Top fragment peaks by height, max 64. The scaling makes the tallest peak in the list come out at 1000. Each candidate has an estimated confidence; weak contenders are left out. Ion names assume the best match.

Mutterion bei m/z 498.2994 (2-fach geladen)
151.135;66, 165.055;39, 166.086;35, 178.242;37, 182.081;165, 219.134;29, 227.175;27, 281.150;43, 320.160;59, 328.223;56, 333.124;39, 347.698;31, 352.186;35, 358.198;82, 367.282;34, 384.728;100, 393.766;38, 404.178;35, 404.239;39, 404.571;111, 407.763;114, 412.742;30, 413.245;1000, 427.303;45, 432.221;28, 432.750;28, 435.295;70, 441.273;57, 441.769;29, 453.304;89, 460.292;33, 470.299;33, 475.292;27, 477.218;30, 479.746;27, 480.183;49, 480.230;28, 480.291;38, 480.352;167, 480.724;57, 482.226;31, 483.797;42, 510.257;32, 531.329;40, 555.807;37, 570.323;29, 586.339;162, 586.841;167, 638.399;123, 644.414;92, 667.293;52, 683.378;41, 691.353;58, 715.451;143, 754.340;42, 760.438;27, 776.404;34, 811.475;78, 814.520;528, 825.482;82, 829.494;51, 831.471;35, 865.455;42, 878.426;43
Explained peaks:
182.081	y1
281.150	y2
352.186	y3
683.378	y6
811.475	y7
531.329	b5
644.414	b6
715.451	b7
814.520	b8
407.763	b8^2
460.292	internal IKAF
Call: AIKAFIAVY (very high, 99%)
PTMs: none
Calculated mass: 994.5852 Da
Mass error: -0.9 ppm
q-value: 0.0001
Source protein: Cyclin-D1-binding protein 1 (CCNDBP1, O95273)
Taxon: Homo sapiens
Measured neutral mass: 994.584 Da
Order taken from the database: A1-I2, A4-F5

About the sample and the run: Species sampled: Homo sapiens. Measurement was carried out with no protease digestion. Method used for fragmentation: CID.